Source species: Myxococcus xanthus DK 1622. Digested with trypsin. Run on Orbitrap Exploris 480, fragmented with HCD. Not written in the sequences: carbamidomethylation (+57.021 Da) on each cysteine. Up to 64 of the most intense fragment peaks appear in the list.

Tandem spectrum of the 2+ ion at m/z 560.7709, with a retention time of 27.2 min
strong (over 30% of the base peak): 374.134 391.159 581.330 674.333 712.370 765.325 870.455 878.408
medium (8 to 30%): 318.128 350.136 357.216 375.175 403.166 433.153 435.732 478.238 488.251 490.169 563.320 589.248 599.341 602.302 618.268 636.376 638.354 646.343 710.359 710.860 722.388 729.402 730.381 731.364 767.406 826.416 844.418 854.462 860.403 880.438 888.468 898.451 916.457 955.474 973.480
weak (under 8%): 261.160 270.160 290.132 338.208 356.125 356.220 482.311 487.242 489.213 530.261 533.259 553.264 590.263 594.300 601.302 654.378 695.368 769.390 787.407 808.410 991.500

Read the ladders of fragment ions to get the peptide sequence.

A neutral mass of 1119.527 Da follows from the precursor at m/z 560.7709 with charge 2+.

y series, C-terminal end first, starting from the mass of water plus a proton (19.018):
y? 391.159: +372.141 = a mass that would fit W + W
y? 765.325: +374.166 = a stretch that the mass alone does not identify
y? 878.408: +113.083 = L/I
y? 991.500: +113.092 = L/I
From the final y ion to the whole peptide (MH+): 129.03 = E

The b-ion series, read from the N-terminus, with a start of 1.007 (one proton):
b? 356.220: +355.213 = a stretch that the mass alone does not identify
b? 599.341: +243.121 = possibly D + K, or R + S
b? 730.381: +131.040 = M
b? 916.457: +186.076 = W
b? 973.480: +57.023 = G
Delta (MH+ - H2O - last b): 129.04 = E

That gives ELL<243.121>MWGE; these steps do not settle the rest. Mass does not tell L from I, so L stands for either.

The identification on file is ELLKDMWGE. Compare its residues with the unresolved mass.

243.121 Da is KD, whose residues add up to 243.122.
Its calculated mass is 1119.527 Da, and the precursor gives 1119.527.

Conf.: 99%
Assignments:
ion	m/z
int MW-CO	290.132
int MW	318.128
b3-H2O	338.208
b3	356.220
int LKD	357.216
y3	391.159
int DMW	433.153
b8-H2O++	478.238
b8++	487.242
int LKDM	488.251
b5-H2O	581.330
b5	599.341
b6-H2O	712.370
b6	730.381
y6	765.325
y7-H2O	860.403
y7	878.408
a7	888.468
b7-H2O	898.451
b7	916.457
b8-H2O	955.474
b8	973.480
y8	991.500